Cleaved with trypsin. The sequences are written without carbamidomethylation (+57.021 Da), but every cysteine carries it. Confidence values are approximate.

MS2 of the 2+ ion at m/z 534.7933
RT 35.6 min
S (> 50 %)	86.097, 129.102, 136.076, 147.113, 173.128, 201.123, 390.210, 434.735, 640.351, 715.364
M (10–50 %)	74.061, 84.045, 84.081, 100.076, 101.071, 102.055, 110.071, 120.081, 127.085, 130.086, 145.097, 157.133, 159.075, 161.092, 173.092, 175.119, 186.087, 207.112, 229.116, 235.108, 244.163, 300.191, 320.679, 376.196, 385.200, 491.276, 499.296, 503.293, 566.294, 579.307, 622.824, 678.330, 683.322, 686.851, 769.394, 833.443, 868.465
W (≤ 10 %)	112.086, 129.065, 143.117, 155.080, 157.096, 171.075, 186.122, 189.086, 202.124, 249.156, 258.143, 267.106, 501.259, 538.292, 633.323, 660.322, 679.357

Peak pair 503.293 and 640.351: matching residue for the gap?
It works out to 137.058, which fits histidine (H) (residue mass 137.059).

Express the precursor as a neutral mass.
Multiplying (m/z − 1.00728) by 2 gives a neutral mass of 1067.572 Da.

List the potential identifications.
SLVEHLGTGR, 99%

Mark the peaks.
175.12: y1+
390.21: y4+
503.29: y5+
640.35: y6+
320.68: y6++
769.39: y7+
385.20: y7++
868.47: y8+
434.74: y8++
491.28: y9++
201.12: b2+
300.19: b3+
566.29: b5+
376.20: y7-H2O++
173.13: a2+
159.08: int(GT)
229.12: int(VE)
267.11: int(EH)
74.06: Imm-T
84.05: Imm-E-H2O
86.10: Imm-L/I
102.06: Imm-E
110.07: Imm-H
112.09: Imm-R-NH3
202.12: b2+ iso1